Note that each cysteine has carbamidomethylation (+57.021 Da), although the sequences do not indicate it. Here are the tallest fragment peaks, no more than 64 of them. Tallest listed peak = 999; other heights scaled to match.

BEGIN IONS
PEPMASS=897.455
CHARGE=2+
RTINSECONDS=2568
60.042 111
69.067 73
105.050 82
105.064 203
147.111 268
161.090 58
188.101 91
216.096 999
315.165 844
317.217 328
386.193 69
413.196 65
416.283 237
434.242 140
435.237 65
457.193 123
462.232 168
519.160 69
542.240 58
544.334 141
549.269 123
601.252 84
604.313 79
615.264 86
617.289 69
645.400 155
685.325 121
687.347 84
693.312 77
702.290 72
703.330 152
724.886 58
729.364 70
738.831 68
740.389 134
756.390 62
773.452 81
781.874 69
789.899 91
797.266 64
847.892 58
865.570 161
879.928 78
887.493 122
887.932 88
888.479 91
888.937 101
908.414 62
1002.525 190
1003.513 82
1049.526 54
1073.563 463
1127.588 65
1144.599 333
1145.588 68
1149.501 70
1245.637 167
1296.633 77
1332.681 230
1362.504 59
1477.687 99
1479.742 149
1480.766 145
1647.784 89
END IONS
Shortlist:
#1 SQVFSTAADNQTQVGIK, probability 0.99
Modified residues: none
Chemical formula: C76H124N22O28
Monoisotopic mass: 1792.8955 Da
Cleavages seen: 13 of 16
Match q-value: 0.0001
Order not fixed by the main ion series: S1-Q2, T12-Q13, G15-I16
What each peak is: 216.10 b2 | 315.17 b3 | 1073.56 y10 | 1144.60 y11 | 317.22 y3 | 147.11 y1 | 416.28 y4 | 1332.68 y13 | 1002.53 y9 | 462.23 b4 | 1245.64 y12 | 645.40 y6 | 703.33 b7-H2O | 1479.74 y14 | 434.24 a4 | 740.39 y14^2 | 549.27 b5 | 887.49 y8 | 888.94 precursor-NH3^2 | 1477.69 b14 | 789.90 y15^2 | 188.10 a2 | 1647.78 b16 | 773.45 y7 | 1149.50 b11 | 1127.59 y11-NH3 | 435.24 y8-H2O^2

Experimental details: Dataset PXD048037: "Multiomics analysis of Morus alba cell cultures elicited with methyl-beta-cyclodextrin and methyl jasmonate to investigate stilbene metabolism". The specimen is from Morus alba. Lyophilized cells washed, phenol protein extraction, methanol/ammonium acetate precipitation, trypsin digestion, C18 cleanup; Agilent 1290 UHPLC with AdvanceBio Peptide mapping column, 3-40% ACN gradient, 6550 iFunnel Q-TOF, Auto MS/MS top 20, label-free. Sample details: material: suspension culture cells; extract: total protein, phenol extraction, tryptic digest. Peptides were generated by digestion with trypsin. The mass spectrometer used was 6550 iFunnel Q-TOF LC/MS, with CID as the fragmentation method.